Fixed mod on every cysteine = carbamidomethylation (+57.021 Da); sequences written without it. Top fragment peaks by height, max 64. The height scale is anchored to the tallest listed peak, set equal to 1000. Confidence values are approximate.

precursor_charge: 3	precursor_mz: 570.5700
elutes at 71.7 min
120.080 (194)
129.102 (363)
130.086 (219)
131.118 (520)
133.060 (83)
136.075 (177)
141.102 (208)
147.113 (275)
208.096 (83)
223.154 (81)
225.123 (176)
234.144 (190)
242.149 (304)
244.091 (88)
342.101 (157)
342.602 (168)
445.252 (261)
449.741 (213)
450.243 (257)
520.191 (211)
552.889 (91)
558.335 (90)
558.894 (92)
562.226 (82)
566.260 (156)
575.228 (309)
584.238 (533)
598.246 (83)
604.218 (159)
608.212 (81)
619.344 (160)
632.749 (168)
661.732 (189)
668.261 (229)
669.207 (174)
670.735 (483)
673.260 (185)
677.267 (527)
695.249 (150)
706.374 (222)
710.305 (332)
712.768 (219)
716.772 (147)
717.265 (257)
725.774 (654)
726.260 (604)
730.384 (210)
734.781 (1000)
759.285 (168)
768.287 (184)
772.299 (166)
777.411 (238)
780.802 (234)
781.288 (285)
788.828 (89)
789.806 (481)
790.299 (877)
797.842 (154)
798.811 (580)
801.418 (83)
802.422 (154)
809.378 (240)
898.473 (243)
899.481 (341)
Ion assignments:
734.781	y13^2+
790.299	y14-17^2+
725.774	y13-18^2+
798.811	y14^2+
584.238	y10^2+
677.267	y12^2+
789.806	y14-18^2+
129.102	y1-18
575.228	y10-18^2+
242.149	b2
147.113	y1
668.261	y12-18^2+
130.086	y1-17
234.144	y2
136.075	imm. Y
225.123	b2-17
632.749	y11-18^2+
566.260	y5
244.091	internal QD
Ranking: {"IQDADYATEVSNMSK with a calcium ion in place of two protons (+37.947 Da) (unlocalised)": "strong, 90%"}
Source protein: Flagellin (fliC, P04949) | Position in protein: 456-470 | Taxon: Escherichia coli

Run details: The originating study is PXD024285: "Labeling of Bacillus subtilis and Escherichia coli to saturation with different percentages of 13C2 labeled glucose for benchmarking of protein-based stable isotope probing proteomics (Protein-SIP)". Species in the dataset: Escherichia coli and Bacillus subtilis subsp. subtilis 6051-HGW. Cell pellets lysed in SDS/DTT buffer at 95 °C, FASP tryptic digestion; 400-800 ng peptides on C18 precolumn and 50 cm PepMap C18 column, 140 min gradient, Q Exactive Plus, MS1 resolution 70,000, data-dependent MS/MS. Recorded for this sample: strain: K12; material: cells; medium: M9 minimal medium with glucose; treatment: glucose-2-13C labeling; dose: 0% 13C2 glucose (natural abundance). enzyme=trypsin. The instrument in this experiment was Q Exactive Plus; ions were fragmented by HCD.